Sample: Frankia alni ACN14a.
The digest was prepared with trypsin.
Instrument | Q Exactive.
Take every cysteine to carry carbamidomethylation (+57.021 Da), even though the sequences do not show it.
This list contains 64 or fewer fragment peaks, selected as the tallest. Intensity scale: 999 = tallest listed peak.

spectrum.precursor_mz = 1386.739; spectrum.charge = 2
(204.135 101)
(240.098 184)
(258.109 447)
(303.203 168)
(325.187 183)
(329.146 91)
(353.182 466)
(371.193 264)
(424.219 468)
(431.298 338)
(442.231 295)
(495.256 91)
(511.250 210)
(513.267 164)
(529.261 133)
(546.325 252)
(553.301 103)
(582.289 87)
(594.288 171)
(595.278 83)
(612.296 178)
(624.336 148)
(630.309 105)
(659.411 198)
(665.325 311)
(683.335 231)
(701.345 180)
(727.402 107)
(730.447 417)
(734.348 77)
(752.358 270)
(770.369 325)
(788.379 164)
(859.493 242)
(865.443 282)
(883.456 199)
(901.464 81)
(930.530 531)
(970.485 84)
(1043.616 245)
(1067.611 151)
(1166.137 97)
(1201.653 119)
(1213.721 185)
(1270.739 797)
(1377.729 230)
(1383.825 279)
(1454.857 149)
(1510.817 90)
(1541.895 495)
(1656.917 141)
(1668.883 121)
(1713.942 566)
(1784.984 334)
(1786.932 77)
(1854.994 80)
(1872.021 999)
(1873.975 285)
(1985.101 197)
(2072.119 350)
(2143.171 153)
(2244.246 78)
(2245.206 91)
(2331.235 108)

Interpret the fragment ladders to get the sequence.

The precursor ion at m/z 1386.739 carries charge 2+, so its neutral mass is 2771.463 Da.

Series: y; read from: C-terminus; start: water plus a proton (19.018):
y2 204.135: +185.117 = a gap that could be G + K
y3 303.203: +99.068 = V
y4 431.298: +128.095 = K
y5 546.325: +115.027 = D
y6 659.411: +113.086 = L/I
y7 730.447: +71.036 = A
y8 859.493: +129.046 = E
y9 930.530: +71.037 = A
y10 1043.616: +113.086 = L/I
y12 1213.721: +170.105 = a gap that could be A + V, or G + L/I
y13 1270.739: +57.018 = G
y14 1383.825: +113.086 = L/I
y15 1454.857: +71.032 = A
y16 1541.895: +87.038 = S
y17 1656.917: +115.022 = D
y18 1713.942: +57.025 = G
y19 1784.984: +71.042 = A
y20 1872.021: +87.037 = S
y21 1985.101: +113.080 = L/I
y22 2072.119: +87.018 = S
y23 2143.171: +71.052 = A
y25 2331.235: +188.064 = a gap that could be G + M, or S + T
From the final y ion to the whole peptide (MH+): 441.24 = a stretch that the mass alone does not identify

The b-ion series, read from the N-terminus, with a start of 1.007 (one proton):
b2 258.109: +257.102 = a gap that could be A + W, or C(+57.02) + P, or E + Q
b3 371.193: +113.084 = L/I
b4 442.231: +71.038 = A
b5 529.261: +87.030 = S
b6 630.309: +101.048 = T
b7 701.345: +71.036 = A
b8 788.379: +87.034 = S
b9 901.464: +113.085 = L/I

The steps fix [gap 257.102]LASTASLSAGDSALG[gap 170.105]LAEALDKV[gap 185.117], where a mass stands for residues that they leave open. L stands for leucine or isoleucine, which have the same mass.

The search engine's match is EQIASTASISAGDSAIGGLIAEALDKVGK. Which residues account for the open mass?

EQ accounts for the 257.102 gap (calc. 257.101).
GL accounts for the 170.105 gap (calc. 170.106).
GK accounts for the 185.117 gap (calc. 185.116).
Total: 2771.455 Da calculated, 2771.463 Da from the precursor.

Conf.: confident
Fragment annotation: 204.135 = y2 | 303.203 = y3 | 431.298 = y4 | 546.325 = y5 | 659.411 = y6 | 730.447 = y7 | 859.493 = y8 | 930.530 = y9 | 1043.616 = y10 | 1213.721 = y12 | 1270.739 = y13 | 1383.825 = y14 | 1454.857 = y15 | 1541.895 = y16 | 1656.917 = y17 | 1713.942 = y18 | 1784.984 = y19 | 1872.021 = y20 | 1985.101 = y21 | 2072.119 = y22 | 2143.171 = y23 | 2331.235 = y25 | 1166.137 = y25^2 | 1201.653 = y26^2 | 258.109 = b2 | 371.193 = b3 | 442.231 = b4 | 529.261 = b5 | 630.309 = b6 | 701.345 = b7 | 788.379 = b8 | 901.464 = b9 | 1854.994 = y20-NH3 | 240.098 = b2-H2O | 353.182 = b3-H2O | 424.219 = b4-H2O | 511.250 = b5-H2O | 612.296 = b6-H2O | 683.335 = b7-H2O | 770.369 = b8-H2O | 883.456 = b9-H2O | 970.485 = b10-H2O | 1377.729 = p-H2O^2